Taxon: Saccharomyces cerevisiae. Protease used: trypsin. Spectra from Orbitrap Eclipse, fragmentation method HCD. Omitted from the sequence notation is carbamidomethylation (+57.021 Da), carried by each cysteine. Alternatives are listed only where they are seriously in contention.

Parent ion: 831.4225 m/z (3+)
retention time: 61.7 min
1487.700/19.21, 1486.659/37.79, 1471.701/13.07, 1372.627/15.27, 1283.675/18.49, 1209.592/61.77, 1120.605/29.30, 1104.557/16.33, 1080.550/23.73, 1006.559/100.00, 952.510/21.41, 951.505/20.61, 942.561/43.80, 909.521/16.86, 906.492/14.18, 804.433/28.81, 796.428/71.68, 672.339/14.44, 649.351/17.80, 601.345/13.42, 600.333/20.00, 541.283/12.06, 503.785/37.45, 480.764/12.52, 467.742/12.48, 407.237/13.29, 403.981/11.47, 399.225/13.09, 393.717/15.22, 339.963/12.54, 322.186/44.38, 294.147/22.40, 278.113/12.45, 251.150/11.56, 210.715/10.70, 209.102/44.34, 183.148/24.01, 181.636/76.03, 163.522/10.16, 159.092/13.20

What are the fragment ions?
209.10 is b2; 251.15 is int. HL; 278.11 is int. YN; 294.15 is y2; 322.19 is b3; 393.72 is b8-H2O 2+; 407.24 is y3; 467.74 is b9-NH3 2+; 503.79 is y8 2+; 649.35 is y5; 796.43 is y6; 804.43 is b8; 909.52 is y7; 942.56 is y8-CH4SO; 951.51 is b9; 952.51 is b9 isotope; 1006.56 is y8; 1080.55 is b10; 1120.61 is y9; 1209.59 is b11; 1283.68 is y10; 1372.63 is b12

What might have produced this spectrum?
AHLPLNTGFEEYNPIFELIM[+15.9949]K
Certainty: almost certain

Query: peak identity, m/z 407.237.
You are looking at y3 at m/z 407.237, which corresponds to the last 3 residues (IMK), charge 1+.